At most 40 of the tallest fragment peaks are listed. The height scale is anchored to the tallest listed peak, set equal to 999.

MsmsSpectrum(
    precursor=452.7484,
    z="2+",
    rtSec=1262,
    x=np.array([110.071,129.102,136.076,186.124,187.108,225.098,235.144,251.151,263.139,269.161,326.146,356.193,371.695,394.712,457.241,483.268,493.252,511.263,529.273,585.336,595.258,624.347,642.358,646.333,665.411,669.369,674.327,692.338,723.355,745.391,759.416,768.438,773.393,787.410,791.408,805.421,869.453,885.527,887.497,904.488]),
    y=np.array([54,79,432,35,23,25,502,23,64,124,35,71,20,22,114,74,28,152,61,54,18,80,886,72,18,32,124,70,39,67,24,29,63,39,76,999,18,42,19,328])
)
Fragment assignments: 269.161 y2; 356.193 y3; 457.241 y4; 585.336 y5; 642.358 y6; 805.421 y7; 263.139 b2; 773.393 b7; 251.151 y2-H2O; 624.347 y6-H2O; 787.410 y7-H2O; 235.144 a2; 904.488 p; 186.124 GK internal; 225.098 SH internal; 326.146 TSH internal; 110.071 Imm-H; 136.076 Imm-Y
Peptide call: VYGKTSHL (0.99)
Mods: none
Chemical formula: C41H65N11O12
Theoretical neutral mass: 903.4814 Da
Precursor error: +0.9 ppm
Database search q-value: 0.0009
Precursor neutral mass: 903.482 Da
Order not fixed by the main ion series: none

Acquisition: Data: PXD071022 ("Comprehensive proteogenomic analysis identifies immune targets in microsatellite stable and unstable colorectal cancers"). The sample originates from Homo sapiens. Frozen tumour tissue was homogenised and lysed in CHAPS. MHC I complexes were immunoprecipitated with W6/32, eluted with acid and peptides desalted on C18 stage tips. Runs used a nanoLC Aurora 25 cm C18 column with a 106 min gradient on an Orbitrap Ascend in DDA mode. Experimental condition: material: primary tumor tissue (colon); clinical group: colorectal adenocarcinoma; extract: HLA class I peptides (W6/32 immunoprecipitation). Protease: none. The mass spectrometer used for acquisition was Orbitrap Ascend.